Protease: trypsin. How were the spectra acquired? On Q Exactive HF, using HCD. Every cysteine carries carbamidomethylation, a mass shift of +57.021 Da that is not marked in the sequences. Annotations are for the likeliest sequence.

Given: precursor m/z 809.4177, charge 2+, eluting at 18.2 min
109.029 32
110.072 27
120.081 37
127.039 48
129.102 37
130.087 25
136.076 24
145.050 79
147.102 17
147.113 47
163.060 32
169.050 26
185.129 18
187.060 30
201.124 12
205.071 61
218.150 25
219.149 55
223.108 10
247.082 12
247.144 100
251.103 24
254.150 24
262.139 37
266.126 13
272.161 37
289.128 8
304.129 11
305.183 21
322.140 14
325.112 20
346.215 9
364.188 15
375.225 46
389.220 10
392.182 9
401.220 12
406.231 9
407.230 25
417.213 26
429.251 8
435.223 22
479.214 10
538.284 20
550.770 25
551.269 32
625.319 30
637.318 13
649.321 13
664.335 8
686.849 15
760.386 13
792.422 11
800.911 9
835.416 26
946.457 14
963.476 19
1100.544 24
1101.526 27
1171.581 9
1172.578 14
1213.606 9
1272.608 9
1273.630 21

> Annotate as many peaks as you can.
147.113: y1, 218.150: y2, 305.183: y3, 406.231: y4, 649.321: y6, 835.416: y8, 963.476: y9, 1100.544: y10, 550.770: y10(2+), 1171.581: y11, 1272.608: y12, 247.144: b2, 346.215: b3, 129.102: y1-H2O, 130.087: y1-NH3, 201.124: y2-NH3, 946.457: y9-NH3, 429.251: b4-H2O, 219.149: a2, 800.911: precursor-NH3(2+), 254.150: VTA-H2O internal, 272.161: VTA internal, 110.072: imm. H, 120.081: imm. F, 551.269: y10(2+)+i

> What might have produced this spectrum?
VFVTAHQSVENTSAK (confident)

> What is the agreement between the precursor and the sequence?
Calc. m/z 809.4152, error +3.1 ppm.

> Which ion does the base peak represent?
Ion: b2. m/z: 247.144. Corresponds to the first 2 residues (VF), charge 1+.

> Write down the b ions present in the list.
b2 and b3.